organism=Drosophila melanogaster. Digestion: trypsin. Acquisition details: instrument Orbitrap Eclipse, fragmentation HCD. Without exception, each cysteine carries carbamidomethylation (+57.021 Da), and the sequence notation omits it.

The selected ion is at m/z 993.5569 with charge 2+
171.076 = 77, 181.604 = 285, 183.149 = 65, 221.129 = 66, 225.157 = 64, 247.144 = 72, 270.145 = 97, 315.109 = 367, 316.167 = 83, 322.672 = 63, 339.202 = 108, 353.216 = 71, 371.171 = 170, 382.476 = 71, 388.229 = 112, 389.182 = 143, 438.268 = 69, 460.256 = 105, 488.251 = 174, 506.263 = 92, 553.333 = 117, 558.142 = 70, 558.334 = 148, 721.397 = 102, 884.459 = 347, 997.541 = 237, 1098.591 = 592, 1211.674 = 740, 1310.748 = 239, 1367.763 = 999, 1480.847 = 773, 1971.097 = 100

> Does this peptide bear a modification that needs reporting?
No, there is none to report.

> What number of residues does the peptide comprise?
Number of residues: 19.

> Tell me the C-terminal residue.
Residue: arginine (R).

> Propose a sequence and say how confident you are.
FATSVIGVLTLYYGIGGVR (99%)

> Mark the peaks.
388.229 → y4
389.182 → b4-H2O
488.251 → b5-H2O
506.263 → b5
558.334 → y6
721.397 → y7
884.459 → y8
997.541 → y9
1098.591 → y10
1211.674 → y11
1310.748 → y12
1367.763 → y13
1480.847 → y14

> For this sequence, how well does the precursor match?
The calculated m/z equals 993.5566; accordingly, the error equals +0.3 ppm.

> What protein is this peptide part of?
Translocating chain-associated membrane protein (TRAM, Q9U1L3), residues 271 to 289.